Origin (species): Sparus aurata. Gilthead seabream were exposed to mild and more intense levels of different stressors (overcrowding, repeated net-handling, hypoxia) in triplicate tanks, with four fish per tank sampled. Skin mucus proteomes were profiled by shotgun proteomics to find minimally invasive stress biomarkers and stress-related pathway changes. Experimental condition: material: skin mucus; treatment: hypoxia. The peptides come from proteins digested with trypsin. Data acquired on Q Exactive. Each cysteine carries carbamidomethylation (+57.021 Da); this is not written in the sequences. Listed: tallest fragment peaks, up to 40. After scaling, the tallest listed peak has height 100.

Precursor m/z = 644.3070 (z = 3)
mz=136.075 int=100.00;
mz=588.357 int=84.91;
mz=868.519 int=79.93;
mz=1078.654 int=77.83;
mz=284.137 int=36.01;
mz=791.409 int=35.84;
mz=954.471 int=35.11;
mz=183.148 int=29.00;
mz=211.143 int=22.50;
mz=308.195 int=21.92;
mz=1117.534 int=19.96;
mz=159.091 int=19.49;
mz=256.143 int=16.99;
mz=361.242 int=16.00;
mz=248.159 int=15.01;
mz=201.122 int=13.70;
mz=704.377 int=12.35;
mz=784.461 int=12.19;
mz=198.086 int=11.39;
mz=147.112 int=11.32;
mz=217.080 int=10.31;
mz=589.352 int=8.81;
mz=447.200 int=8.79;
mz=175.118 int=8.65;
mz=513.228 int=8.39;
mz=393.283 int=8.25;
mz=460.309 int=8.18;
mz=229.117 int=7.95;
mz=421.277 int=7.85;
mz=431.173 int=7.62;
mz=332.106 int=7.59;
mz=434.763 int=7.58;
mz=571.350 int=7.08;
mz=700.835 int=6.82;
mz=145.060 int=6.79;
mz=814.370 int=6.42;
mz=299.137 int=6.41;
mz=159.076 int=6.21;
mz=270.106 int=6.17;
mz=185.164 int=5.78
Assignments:
m/z 147.112: y1 +K
m/z 248.159: y2 +T
m/z 361.242: y3 +L
m/z 460.309: y4 +V
m/z 589.352: y5 +E
m/z 704.377: y6 +D
m/z 791.409: y7 +S
m/z 954.471: y8 +Y
m/z 1117.534: y9 +Y
m/z 700.835: y11++ +PW
m/z 145.060: b2 +GS
m/z 814.370: b8
m/z 198.086: b3-H2O
m/z 513.228: b6-H2O
m/z 332.106: internal SDE
m/z 431.173: internal SDEV
m/z 447.200: internal PWY
m/z 136.075: Imm-Y
m/z 159.091: Imm-W
Ranking:
1. GSASEVPWYYSDEVLTK, probability 99%
Mods: none
Molecular formula: C88H127N19O30
Explained intensity: 42%
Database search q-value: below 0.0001
Order taken from the database: G1-S2, A3-V6, P7-W8
Probable second peptide in the scan: LPPIPTVPLSVR, 2+, precursor 644.90. Ions: y1 175.118, b2 211.143, b3 308.195, b4 421.277, y5 571.350, y8 868.519, y10 1078.654